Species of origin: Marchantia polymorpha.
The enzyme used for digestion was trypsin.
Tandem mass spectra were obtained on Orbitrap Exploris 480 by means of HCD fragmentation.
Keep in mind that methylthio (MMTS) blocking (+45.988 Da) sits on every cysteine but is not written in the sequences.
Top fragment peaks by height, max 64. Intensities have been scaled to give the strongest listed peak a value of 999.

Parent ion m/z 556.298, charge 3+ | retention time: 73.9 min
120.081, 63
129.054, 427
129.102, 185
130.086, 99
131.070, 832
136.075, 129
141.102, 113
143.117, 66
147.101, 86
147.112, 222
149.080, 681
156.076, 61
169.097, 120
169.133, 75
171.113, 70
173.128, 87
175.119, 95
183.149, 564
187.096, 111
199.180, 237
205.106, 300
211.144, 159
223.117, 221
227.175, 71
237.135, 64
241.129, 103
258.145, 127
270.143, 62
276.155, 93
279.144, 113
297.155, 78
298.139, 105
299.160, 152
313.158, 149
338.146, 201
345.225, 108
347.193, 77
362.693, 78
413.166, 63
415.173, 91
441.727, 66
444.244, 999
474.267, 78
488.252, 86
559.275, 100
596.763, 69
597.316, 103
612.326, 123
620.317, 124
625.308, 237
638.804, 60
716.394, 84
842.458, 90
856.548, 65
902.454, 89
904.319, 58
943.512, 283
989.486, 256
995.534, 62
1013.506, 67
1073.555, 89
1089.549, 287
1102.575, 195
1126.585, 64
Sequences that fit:
1. PIYNHVTGLLDPAEK | very strong, 99%
Explained intensity: 41%; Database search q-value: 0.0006; Protein: Phosphoribulokinase (AXG93_4225s1160, A0A176WTE0); Protein positions: 188-202; Protein's organism: Marchantia polymorpha; Order taken from the database: P1-I2, Y3-N4
Identified fragments: y1 147.11, y2 276.16, y3 347.19, y4 444.24, y5 559.28, y8 842.46, y9 943.51, b2 211.14, b4 488.25, b5 625.31, b5^2 313.16, b6^2 362.69, b8^2 441.73, b9 995.53, b11^2 612.33, y1-H2O 129.10, y1-NH3 130.09, y2-H2O 258.15, a2 183.15, a5 597.32, PAE internal 298.14, DPAE internal 413.17, YNH internal 415.17, immonium Y 136.08